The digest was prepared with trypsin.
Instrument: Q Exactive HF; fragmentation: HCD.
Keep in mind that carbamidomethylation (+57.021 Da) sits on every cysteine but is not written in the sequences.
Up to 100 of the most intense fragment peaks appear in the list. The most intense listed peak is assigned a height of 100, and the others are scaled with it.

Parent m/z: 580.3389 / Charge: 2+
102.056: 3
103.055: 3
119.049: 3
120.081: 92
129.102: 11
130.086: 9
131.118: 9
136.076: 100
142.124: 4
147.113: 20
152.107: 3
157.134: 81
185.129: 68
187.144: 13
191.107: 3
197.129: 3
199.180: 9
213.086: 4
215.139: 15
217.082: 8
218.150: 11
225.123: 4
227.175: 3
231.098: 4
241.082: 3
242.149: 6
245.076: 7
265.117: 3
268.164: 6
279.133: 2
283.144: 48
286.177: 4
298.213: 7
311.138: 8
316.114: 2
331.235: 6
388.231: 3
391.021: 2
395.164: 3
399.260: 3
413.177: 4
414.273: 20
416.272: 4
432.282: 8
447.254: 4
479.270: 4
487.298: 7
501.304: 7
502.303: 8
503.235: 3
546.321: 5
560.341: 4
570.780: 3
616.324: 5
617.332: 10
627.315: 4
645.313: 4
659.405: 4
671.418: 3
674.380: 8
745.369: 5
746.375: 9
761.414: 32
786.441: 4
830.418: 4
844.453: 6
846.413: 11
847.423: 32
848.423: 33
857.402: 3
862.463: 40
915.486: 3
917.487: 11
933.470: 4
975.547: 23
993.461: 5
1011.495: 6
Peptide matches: {"ALLTSNGATIAK": "99%"}
Modifications: none; Formula: C50H90N14O17; Calculated mass: 1158.6608 Da; Mass error: +2.1 ppm; Share of listed intensity explained: 39%; Bond coverage: 9 of 11; Measured neutral mass: 1158.663 Da; Termini: one end was not made by the enzyme; Residues whose order the peaks leave open: A1-L2, G7-A8
Interpreted peaks:
129.10  y(1)-18
130.09  y(1)-17
147.11  y(1)
157.13  a(2)
185.13  b(2)
218.15  y(2)
268.16  int ATI-18
286.18  int ATI
298.21  b(3)
331.24  y(3)
399.26  b(4)
414.27  y(4)-18
432.28  y(4)
479.27  y(10)-18(2+)
560.34  y(6)
674.38  y(7)
761.41  y(8)
844.45  y(9)-18
862.46  y(9)
975.55  y(10)